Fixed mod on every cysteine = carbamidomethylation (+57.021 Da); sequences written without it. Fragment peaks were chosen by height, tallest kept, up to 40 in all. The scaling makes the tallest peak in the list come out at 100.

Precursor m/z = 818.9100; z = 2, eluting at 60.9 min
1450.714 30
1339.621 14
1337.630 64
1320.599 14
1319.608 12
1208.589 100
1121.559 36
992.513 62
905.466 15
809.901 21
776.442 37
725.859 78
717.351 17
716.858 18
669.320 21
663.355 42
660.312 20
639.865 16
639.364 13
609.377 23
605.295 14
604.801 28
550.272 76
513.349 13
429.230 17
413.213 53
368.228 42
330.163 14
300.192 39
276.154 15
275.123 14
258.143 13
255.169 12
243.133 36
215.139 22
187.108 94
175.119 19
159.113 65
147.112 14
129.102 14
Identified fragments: [(147.112, "y1"), (276.154, "y2"), (413.213, "y3"), (550.272, "y4"), (663.355, "y5"), (776.442, "y6"), (992.513, "y8"), (1121.559, "y9"), (1208.589, "y10"), (604.801, "y10^2+"), (1337.630, "y11"), (669.320, "y11^2+"), (1450.714, "y12"), (725.859, "y12^2+"), (187.108, "b2"), (300.192, "b3"), (429.230, "b4"), (129.102, "y1-18"), (258.143, "y2-18"), (1319.608, "y11-18"), (1320.599, "y11-17"), (660.312, "y11-18^2+"), (716.858, "y12-18^2+"), (717.351, "y12-17^2+"), (159.113, "a2"), (809.901, "p-18^2+"), (215.139, "int. IE-28"), (243.133, "int. IE"), (275.123, "int. HH"), (330.163, "int. IES")]
Leading candidate: SVIESESEILHHEK, confident
Molecular formula: C70H113N19O26 | Intensity explained: 86% | Cleavages seen: 11 of 13 | Source protein: E3 ubiquitin-protein ligase UBR4 (UBR4, Q5T4S7) | Protein positions: 55-68 | Species: Homo sapiens | Order not shown by the fragments: S1-V2, S7-E8

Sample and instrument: The sample comes from Homo sapiens. Which fragmentation method? HCD.